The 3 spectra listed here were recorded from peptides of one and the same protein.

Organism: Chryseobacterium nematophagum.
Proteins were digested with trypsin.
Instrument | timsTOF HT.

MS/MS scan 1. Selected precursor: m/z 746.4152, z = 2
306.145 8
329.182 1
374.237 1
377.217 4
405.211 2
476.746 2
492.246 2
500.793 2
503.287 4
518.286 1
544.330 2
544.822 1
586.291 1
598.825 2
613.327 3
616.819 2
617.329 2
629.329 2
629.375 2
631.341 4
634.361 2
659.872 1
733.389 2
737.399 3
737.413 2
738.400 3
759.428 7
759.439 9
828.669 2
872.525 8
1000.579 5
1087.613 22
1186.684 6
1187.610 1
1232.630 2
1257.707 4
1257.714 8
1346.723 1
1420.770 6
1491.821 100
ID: AYAVSQLKQENIK
Reliability: 99%
Fragment assignments: 306.145 is b(3), 329.182 is int(SQL), 374.237 is y(3), 377.217 is a(4), 405.211 is b(4), 492.246 is b(5), 500.793 is y(8)++, 503.287 is y(4), 613.327 is y(5)-H2O, 616.819 is b(11)++, 631.341 is y(5), 733.389 is b(7), 737.413 is precursor-H2O++, 759.439 is y(6), 872.525 is y(7), 1000.579 is y(8), 1087.613 is y(9), 1186.684 is y(10), 1232.630 is b(11), 1257.714 is y(11), 1420.770 is y(12), 1491.821 is precursor

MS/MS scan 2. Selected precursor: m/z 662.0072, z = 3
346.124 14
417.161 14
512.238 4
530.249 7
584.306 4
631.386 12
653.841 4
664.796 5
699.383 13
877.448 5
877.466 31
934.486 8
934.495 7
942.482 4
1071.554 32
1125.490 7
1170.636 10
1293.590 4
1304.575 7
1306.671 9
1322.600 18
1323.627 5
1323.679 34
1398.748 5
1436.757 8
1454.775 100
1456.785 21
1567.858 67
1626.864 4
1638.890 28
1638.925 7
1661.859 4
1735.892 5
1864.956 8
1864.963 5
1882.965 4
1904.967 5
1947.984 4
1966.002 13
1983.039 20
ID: TQ[Deamidated]DALGNIVHSTDKGGTIR
Reliability: 98%
Fragment assignments: 346.124 is b(3), 417.161 is b(4), 512.238 is b(5)-H2O, 530.249 is b(5), 631.386 is y(6), 699.383 is y(13)++, 877.466 is y(17)++, 934.495 is y(9), 1071.554 is y(10), 1170.636 is y(11), 1436.757 is y(14)-H2O, 1454.775 is y(14), 1567.858 is y(15), 1638.890 is y(16), 1735.892 is y(17)-H2O, 1864.956 is y(18)-H2O, 1882.965 is y(18)

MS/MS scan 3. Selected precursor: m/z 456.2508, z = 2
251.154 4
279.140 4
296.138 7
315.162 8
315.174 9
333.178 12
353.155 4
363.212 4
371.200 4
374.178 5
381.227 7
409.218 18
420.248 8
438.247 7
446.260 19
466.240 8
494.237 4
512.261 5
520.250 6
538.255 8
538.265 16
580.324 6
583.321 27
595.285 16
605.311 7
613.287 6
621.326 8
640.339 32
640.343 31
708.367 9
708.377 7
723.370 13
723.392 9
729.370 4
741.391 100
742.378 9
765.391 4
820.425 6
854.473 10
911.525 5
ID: GLTGHLQ[Deamidated]GK
Reliability: 99%
Fragment assignments: 296.138 is int(TGH), 333.178 is y(3), 371.200 is y(7)++, 409.218 is int(LTGH), 438.247 is a(5), 446.260 is y(4), 466.240 is b(5), 583.321 is y(5), 640.343 is y(6), 708.367 is b(7), 741.391 is y(7), 765.391 is b(8), 854.473 is y(8)

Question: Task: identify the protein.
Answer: Teneurin-like YD-shell domain-containing protein (D1632_10710, A0A3M7LBY0).

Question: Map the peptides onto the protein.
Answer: AYAVSQLKQENIK (199-211), GLTGHLQGK (218-226), TQDALGNIVHSTDKGGTIR (644-662).

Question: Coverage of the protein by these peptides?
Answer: A total of 41 of 1336 residues (3%).